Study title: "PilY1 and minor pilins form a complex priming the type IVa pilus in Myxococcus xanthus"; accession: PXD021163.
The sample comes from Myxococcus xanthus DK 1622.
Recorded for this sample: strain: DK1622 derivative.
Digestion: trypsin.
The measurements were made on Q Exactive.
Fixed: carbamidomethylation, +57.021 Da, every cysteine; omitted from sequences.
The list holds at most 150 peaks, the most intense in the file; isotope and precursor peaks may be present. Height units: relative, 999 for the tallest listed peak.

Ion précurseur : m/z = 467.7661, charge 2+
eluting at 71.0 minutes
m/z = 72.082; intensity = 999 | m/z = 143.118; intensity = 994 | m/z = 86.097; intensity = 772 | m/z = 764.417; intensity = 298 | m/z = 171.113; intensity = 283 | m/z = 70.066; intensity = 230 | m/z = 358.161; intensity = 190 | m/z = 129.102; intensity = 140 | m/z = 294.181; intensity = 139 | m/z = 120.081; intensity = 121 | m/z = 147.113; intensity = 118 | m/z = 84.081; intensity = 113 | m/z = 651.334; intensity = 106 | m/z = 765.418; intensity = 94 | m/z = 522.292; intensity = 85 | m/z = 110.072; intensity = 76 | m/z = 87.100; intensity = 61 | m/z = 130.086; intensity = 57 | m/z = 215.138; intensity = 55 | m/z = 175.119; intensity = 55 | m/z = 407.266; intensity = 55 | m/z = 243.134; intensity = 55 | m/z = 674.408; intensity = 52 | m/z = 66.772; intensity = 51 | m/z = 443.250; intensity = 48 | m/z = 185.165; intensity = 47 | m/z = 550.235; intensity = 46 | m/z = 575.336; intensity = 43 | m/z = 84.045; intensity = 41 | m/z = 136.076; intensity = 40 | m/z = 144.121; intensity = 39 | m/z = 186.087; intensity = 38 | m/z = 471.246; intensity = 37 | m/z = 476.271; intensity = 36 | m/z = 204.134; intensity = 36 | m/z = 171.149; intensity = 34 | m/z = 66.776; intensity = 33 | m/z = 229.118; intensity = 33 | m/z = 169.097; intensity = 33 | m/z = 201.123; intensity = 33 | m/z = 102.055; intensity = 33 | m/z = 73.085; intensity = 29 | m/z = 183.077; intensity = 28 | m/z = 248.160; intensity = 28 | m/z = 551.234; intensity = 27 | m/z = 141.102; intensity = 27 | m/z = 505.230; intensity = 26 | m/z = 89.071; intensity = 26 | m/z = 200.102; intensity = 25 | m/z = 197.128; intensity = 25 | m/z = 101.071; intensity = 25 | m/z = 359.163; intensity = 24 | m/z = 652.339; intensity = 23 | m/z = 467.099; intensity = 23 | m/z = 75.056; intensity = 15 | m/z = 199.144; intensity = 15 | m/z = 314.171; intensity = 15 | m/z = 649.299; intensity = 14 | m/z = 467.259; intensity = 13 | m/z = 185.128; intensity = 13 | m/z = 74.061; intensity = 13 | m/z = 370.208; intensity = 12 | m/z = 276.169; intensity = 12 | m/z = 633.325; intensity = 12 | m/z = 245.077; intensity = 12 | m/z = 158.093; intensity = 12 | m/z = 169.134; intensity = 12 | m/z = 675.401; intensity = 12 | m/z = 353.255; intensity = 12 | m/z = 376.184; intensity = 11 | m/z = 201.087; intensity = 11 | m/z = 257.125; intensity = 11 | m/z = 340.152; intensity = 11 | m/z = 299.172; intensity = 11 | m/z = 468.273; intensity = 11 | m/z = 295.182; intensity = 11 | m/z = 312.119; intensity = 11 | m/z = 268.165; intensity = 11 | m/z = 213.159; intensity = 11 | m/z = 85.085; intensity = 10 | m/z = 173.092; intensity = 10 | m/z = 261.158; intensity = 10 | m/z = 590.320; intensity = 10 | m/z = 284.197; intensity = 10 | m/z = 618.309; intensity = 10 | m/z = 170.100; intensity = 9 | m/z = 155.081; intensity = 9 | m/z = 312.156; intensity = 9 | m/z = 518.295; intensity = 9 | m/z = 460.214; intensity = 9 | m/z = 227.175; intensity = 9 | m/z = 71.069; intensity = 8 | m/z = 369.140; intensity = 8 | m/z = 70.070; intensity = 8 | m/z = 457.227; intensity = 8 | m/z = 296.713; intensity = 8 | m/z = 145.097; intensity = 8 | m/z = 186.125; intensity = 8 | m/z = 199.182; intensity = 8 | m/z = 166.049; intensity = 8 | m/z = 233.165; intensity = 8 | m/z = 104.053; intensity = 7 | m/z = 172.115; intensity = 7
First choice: AVLEDLFK (99%)
Mods: none
Formula: C44H71N9O13
Calculated monoisotopic mass: 933.5171 Da
Mass error: +0.5 ppm
Matched intensity: 78%
Source protein: Tetratricopeptide repeat protein (MXAN_6747, Q1CXK9)
Fragment ions:
| m/z | ion |
|---|---|
| 72.082 | Imm-V |
| 73.085 | Imm-V+i |
| 84.045 | Imm-E-H2O |
| 84.081 | Imm-K-NH3 |
| 85.085 | Imm-K-NH3+i |
| 86.097 | Imm-L/I |
| 87.100 | Imm-L/I+i |
| 102.055 | Imm-E |
| 120.081 | Imm-F |
| 129.102 | y1-H2O |
| 130.086 | y1-NH3 |
| 143.118 | a2 |
| 144.121 | a2+i |
| 147.113 | y1 |
| 171.113 | b2 |
| 172.115 | b2+i |
| 185.165 | int(VL-CO) |
| 201.123 | int(DL-CO) |
| 213.159 | int(VL) |
| 215.138 | int(LE-CO) |
| 229.118 | int(DL) |
| 233.165 | int(LF-CO) |
| 243.134 | int(LE) |
| 245.077 | int(ED) |
| 261.158 | int(LF) |
| 276.169 | y2-H2O |
| 284.197 | b3 |
| 294.181 | y2 |
| 295.182 | y2+i |
| 340.152 | int(LED-H2O) |
| 358.161 | int(LED) |
| 359.163 | int(LED)+i |
| 376.184 | int(DLF) |
| 407.266 | y3 |
| 457.227 | int(VLED) |
| 471.246 | int(LEDL) |
| 505.230 | int(EDLF) |
| 522.292 | y4 |
| 633.325 | y5-H2O |
| 651.334 | y5 |
| 652.339 | y5+i |
| 764.417 | y6 |
| 765.418 | y6+i |